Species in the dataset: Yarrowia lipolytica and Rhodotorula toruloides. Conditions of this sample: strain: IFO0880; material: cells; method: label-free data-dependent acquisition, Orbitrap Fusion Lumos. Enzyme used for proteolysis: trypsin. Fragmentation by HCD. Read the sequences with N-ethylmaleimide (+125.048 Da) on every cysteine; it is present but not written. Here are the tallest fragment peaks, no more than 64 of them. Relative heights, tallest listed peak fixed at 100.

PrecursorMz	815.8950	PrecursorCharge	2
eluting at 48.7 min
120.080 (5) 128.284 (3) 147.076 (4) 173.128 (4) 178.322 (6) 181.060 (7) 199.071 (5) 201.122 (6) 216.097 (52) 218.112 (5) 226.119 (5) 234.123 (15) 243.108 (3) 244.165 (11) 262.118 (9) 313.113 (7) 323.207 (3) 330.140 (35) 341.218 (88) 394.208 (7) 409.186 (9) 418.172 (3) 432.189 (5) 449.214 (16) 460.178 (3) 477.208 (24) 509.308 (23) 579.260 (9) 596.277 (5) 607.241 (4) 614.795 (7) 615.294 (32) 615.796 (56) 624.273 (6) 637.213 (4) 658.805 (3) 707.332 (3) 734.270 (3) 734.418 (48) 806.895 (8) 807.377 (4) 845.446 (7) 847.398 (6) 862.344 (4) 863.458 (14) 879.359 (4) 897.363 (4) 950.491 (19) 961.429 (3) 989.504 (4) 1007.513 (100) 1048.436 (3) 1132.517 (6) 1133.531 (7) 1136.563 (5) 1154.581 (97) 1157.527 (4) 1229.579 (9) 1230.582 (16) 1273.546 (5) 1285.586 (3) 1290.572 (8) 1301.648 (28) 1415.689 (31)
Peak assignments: 244.165 is y2 +PK; 341.218 is y3 +P; 509.308 is y5 +PA; 734.418 is y7 +PQ; 863.458 is y8 +E; 950.491 is y9 +S; 1007.513 is y10 +G; 1154.581 is y11 +F; 1301.648 is y12 +F; 1415.689 is y13 +N; 216.097 is b2 +SQ; 330.140 is b3 +N; 477.208 is b4 +F; 624.273 is b5 +F; 897.363 is b8 +GSE; 1290.572 is b12; 323.207 is y3-H2O; 845.446 is y8-H2O; 989.504 is y10-H2O; 1136.563 is y11-H2O; 199.071 is b2-NH3; 313.113 is b3-NH3; 460.178 is b4-NH3; 879.359 is b8-H2O; 1273.546 is b12-NH3; 449.214 is a4; 596.277 is a5; 806.895 is parent-H2O^2+; 807.377 is parent-NH3^2+; 226.119 is int. PQ; 234.123 is int. NF-CO; 243.108 is int. QN; 262.118 is int. NF; 394.208 is int. PQPA; 409.186 is int. NFF; 120.080 is imm(F)
Proposed peptide: SQNFFGSEPQPAPPK
Estimated confidence: high
Not ruled out: n/a
Modifications: none
Formula: C74H107N19O23
Precursor error: -2.0 ppm
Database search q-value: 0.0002